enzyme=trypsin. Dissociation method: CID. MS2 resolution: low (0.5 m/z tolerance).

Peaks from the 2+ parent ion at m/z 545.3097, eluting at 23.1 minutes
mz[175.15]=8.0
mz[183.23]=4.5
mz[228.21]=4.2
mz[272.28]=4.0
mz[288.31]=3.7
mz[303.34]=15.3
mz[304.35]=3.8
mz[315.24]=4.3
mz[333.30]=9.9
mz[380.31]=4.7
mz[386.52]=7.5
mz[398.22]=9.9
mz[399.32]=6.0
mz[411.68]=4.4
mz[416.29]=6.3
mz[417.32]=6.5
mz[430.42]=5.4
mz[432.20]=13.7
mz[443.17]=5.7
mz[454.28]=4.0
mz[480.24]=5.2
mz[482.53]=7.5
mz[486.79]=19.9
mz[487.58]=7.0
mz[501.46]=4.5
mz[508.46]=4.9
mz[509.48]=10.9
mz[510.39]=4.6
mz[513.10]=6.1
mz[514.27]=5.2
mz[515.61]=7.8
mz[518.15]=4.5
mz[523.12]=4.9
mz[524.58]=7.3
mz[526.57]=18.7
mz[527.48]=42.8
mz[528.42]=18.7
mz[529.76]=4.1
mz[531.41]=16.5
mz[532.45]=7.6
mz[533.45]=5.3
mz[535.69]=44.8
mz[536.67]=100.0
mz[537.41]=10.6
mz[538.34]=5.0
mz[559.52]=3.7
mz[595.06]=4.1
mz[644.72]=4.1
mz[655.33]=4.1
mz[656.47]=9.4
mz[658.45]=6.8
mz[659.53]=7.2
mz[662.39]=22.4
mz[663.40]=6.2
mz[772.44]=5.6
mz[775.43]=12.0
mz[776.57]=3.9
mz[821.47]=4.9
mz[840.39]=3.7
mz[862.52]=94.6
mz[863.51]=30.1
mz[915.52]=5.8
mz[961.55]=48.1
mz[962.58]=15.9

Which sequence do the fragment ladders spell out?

Precursor m/z = 545.3097, charge = 2+, neutral mass = 1088.605 Da.

The y series is read from the C-terminus and starts from water plus a proton (19.018):
y1 175.15: +156.13 = R
y3 432.20: +257.05 = a gap that may be A + W, or E + K/Q, or R + T (this step gives no order)
y4 531.41: +99.21 = V
y5 662.39: +130.98 = M
y6 775.43: +113.04 = L/I
y7 862.52: +87.09 = S
y8 961.55: +99.03 = V
Taking the last y ion from MH+ leaves 128.06 = K/Q

b series from the N-terminal end, starting value H+ (1.007):
b2 228.21: +227.20 = a gap that may be A + R, or K/Q + V, or L/I + N (this step gives no order)
b3 315.24: +87.03 = S
b? 658.45: +343.21 = a stretch that the mass alone does not identify
b? 915.52: +257.07 = a gap that may be A + W, or E + K/Q, or R + T (this step gives no order)
From the last b ion up to MH+ less water: 156.08 = R

What the steps support is (K/Q)VSLMV<257.07>R; they leave the rest open. I and L are not distinguished.

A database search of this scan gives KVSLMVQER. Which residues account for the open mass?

Gap 257.07 -> QE (257.101)
Calculated mass 1088.601 Da; observed 1088.605 Da.

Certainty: near certain, 99%
Annotation:
- 175.15: y1
- 432.20: y3
- 531.41: y4
- 662.39: y5
- 775.43: y6
- 862.52: y7
- 961.55: y8
- 228.21: b2
- 315.24: b3
- 658.45: b6
- 915.52: b8
- 536.67: parent-H2O++
- 532.45: y4 iso1
- 663.40: y5 iso1
- 776.57: y6 iso1
- 863.51: y7 iso1
- 962.58: y8 iso1